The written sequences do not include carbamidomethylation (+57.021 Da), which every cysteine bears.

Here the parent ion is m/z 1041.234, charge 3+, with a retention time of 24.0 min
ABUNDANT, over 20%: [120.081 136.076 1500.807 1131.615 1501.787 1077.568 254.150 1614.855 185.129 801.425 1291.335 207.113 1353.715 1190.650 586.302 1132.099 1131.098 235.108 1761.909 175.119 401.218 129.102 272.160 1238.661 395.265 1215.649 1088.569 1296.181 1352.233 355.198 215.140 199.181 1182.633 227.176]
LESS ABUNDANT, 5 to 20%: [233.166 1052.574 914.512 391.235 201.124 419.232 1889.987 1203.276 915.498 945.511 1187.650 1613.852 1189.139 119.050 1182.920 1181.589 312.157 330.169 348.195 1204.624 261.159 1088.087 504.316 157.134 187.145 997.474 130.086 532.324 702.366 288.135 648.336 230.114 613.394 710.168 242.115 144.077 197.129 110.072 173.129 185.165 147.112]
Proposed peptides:
1) LASFLDTISATLQFIFYLYISKFYTR [99%]
Elemental formula: C153H225N31O39; Calculated monoisotopic mass: 3120.6576 Da; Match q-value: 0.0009; Source protein: Glideosome associated protein with multiple membrane spans 3 (PF3D7_1406800, Q8IM26); Residues: 120-145; Organism: Plasmodium falciparum; Precursor neutral mass: 3120.680 Da
Fragment assignments: 120.081 -> imm(F) | 136.076 -> imm(Y) | 157.134 -> a2 | 173.129 -> internal-IS-28 | 175.119 -> y1 | 185.129 -> b2 | 187.145 -> internal-TI-28 | 197.129 -> internal-TI-18 | 201.124 -> internal-IS | 207.113 -> internal-SF-28 | 215.140 -> internal-TI | 233.166 -> internal-FL-28 | 235.108 -> internal-SF | 254.150 -> b3-18 | 261.159 -> internal-FL | 272.160 -> b3 | 312.157 -> internal-LDT-18 | 330.169 -> internal-LDT | 348.195 -> internal-SFL | 391.235 -> a4 | 401.218 -> y6(2+) | 419.232 -> b4 | 586.302 -> y4 | 801.425 -> y6 | 914.512 -> y7 | 1077.568 -> y8 | 1131.098 -> y18(2+) | 1187.650 -> y19(2+) | 1190.650 -> y9 | 1215.649 -> b12-18 | 1352.233 -> y22(2+) | 1353.715 -> y10 | 1500.807 -> y11 | 1613.852 -> y12

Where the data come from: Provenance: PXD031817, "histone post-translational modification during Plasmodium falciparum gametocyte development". Biological source: Plasmodium falciparum 3D7. The sample: strain: 3D7; material: gametocytes; extract: acid-extracted histones, in-gel digest. The digest was prepared with trypsin. Measured on Q Exactive Plus.